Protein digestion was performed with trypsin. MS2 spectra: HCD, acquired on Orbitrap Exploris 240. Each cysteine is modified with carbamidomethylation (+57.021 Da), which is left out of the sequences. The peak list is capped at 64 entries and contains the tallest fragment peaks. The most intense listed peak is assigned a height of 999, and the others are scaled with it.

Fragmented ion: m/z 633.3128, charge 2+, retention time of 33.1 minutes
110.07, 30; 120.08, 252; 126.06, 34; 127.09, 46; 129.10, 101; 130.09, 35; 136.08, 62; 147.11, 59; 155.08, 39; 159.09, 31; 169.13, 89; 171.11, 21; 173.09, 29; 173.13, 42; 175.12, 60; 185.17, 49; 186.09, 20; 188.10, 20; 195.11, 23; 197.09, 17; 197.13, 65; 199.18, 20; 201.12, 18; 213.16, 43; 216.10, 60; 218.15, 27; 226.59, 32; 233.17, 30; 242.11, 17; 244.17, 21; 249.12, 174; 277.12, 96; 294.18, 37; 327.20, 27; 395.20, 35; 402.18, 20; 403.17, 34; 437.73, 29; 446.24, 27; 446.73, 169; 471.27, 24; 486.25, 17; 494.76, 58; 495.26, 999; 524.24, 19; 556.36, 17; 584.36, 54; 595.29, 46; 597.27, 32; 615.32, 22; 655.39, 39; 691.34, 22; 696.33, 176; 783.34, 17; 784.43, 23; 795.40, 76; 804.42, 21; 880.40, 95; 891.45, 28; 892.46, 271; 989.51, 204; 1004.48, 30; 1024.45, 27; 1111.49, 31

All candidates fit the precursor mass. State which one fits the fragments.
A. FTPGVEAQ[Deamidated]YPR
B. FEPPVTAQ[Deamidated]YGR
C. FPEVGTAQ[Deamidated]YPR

It's B: FEPPVTAQ[Deamidated]YGR.

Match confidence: almost certain
Interpreted peaks: y1 +R at 175.12, y3 +YG at 395.20, y4 +Q[Deamidated] at 524.24, y5 +A at 595.29, y6 +T at 696.33, y7 +V at 795.40, y8 +P at 892.46, y8²⁺ at 446.73, y9 +P at 989.51, y9²⁺ at 495.26, b2 +FE at 277.12, y8-H2O²⁺ at 437.73, y9-H2O²⁺ at 486.25, a2 at 249.12, internal-TA-H2O at 155.08, internal-PV-CO at 169.13, internal-TA at 173.09, internal-VT-CO at 173.13, internal-PP at 195.11, internal-PV at 197.13, internal-VT at 201.12, internal-PPV at 294.18, imm(F) at 120.08, imm(Y) at 136.08